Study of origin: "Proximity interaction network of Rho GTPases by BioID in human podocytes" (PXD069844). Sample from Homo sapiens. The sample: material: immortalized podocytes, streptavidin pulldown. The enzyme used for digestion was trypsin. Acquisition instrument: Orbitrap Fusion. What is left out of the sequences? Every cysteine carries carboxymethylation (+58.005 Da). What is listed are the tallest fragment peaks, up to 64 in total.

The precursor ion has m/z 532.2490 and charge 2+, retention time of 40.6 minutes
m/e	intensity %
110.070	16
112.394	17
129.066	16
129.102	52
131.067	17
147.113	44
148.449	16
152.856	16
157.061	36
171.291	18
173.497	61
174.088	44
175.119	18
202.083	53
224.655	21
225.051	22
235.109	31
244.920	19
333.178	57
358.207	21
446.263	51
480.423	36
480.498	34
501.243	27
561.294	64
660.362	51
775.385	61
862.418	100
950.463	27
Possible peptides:
1. NSSDVDIGEK, probability 0.99
Modifications: none; Elemental formula: C42H70N12O20; Calculated monoisotopic mass: 1062.4829 Da; Intensity explained: 55%; Backbone bonds with an ion: 7 of 9; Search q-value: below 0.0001; Source protein: Shugoshin 2 (SGO2, Q562F6); Location: 419-428; Species: Homo sapiens
Labelled peaks: {"147.113": "y1", "333.178": "y3", "446.263": "y4", "561.294": "y5", "660.362": "y6", "775.385": "y7", "862.418": "y8", "202.083": "b2", "129.102": "y1-18", "174.088": "a2"}